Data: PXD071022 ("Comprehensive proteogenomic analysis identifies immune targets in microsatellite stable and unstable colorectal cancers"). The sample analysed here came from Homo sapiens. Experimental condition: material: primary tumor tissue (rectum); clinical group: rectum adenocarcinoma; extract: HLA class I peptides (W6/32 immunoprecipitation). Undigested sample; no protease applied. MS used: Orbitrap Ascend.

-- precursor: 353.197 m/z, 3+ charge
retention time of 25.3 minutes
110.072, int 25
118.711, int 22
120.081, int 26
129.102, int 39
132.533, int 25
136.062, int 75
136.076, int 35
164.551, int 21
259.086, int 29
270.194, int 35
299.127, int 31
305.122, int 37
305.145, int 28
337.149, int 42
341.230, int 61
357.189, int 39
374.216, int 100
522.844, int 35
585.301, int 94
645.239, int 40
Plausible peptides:
#1 RLAEDVQRA, strong, 95%
Modified residues: none; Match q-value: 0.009; Residues whose order the peaks leave open: R1-L2, E4-D5, Q7-A9
Annotation: 374.216 y3 | 270.194 b2 | 341.230 b3 | 585.301 b5 | 357.189 y3-NH3